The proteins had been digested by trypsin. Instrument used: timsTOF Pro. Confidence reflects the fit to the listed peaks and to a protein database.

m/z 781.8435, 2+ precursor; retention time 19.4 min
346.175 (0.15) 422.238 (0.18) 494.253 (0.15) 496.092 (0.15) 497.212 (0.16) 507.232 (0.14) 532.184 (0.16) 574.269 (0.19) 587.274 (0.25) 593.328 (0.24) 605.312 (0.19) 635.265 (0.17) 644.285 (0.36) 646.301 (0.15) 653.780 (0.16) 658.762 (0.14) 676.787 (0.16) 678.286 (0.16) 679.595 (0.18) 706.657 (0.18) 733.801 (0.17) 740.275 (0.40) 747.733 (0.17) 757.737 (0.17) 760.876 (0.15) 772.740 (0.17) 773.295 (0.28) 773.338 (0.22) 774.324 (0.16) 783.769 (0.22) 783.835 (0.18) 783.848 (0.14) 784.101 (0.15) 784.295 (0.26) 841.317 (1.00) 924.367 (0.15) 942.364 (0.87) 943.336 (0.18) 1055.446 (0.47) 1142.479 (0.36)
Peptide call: GVTYSLTTTC[Carbamidomethyl]C[Carbamidomethyl]SGR [90%]
Mods: carbamidomethylation on C10 and carbamidomethylation on C11
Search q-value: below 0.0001
Peak labels:
740.28 → y6
841.32 → y7
942.36 → y8
1055.45 → y9
1142.48 → y10